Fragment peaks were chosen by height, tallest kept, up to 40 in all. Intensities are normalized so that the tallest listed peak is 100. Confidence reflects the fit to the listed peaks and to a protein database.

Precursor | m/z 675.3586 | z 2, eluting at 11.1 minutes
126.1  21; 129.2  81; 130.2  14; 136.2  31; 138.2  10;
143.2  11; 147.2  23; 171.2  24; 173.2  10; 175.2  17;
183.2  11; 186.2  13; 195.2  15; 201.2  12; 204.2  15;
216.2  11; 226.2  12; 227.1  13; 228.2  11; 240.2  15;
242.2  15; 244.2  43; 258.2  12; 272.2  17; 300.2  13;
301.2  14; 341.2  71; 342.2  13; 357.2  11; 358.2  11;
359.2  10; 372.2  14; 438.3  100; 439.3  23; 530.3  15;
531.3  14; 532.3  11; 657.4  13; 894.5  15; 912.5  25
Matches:
- KVEQYYTPPPK [99%]
Chemical formula: C64H96N14O18
Calculated mass: 1348.7027 Da
Error: -0.0 ppm
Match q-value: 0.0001
Protein: Sodium/potassium-transporting ATPase subunit beta-2 (408722, A0A7M7R6N0)
Residues: 5-15
Protein's organism: Apis mellifera
Residues whose order the peaks leave open: K1-V2, Q4-T7
Labelled peaks:
129.2  y1-H2O+
136.2  imm Y
147.2  y1+
226.2  y2-H2O+
228.2  b2+
244.2  y2+
341.2  y3+
357.2  b3+
438.3  y4+
439.3  y4+ isotope
894.5  b7-H2O+
912.5  b7+

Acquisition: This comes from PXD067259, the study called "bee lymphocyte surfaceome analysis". The biological source of the sample is Apis mellifera. The study maps the cell surface proteome (surfaceome) of honey bee hemocytes to catalogue proteins that mediate immune cell interactions. Hemocytes were shaved with trypsin to release surface peptides, which were analysed by shotgun proteomics alongside transcriptomics. The sample: material: hemocytes; extract: cell-surface tryptic shaving peptides. The protease here was trypsin. The fragmentation method was HCD, and the measurements were made on Orbitrap Exploris 240. Fragment tolerance: 0.5 m/z.